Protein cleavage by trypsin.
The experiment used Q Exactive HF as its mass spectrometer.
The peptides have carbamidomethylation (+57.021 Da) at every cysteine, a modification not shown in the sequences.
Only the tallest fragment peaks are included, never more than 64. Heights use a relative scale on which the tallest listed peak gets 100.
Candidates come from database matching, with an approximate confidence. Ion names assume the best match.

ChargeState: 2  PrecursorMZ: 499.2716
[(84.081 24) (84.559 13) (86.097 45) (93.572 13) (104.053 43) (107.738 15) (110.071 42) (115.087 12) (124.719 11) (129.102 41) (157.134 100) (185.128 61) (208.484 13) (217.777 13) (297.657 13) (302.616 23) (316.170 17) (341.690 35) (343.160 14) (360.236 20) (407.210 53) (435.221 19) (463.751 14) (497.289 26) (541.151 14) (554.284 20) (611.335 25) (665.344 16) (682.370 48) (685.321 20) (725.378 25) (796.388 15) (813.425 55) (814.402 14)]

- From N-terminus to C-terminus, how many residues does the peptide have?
  The peptide has 9 residues.

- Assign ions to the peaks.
  y3 at 360.236, y4 at 497.289, y5 at 611.335, y6 at 682.370, y6^2+ at 341.690, y7 at 813.425, y7^2+ at 407.210, y8^2+ at 463.751, b2 at 185.128, b3 at 316.170, y1-H2O at 129.102, y5-NH3^2+ at 297.657, y6-NH3 at 665.344, y7-NH3 at 796.388, a2 at 157.134, immonium K-NH3 at 84.081, immonium L/I at 86.097, immonium M at 104.053, immonium H at 110.071

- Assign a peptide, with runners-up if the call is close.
  - ALMANHGRK (0.99)

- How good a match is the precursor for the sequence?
  Compared with the calculated m/z (499.2716), the error amounts to -0.1 ppm.

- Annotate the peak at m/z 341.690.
  Identity of m/z 341.690: y6^2+ - the last 6 residues (ANHGRK), charge 2+.

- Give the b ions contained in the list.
  b2 and b3.

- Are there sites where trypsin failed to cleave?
  The missed-cleavage count is 1, with no cut after R8.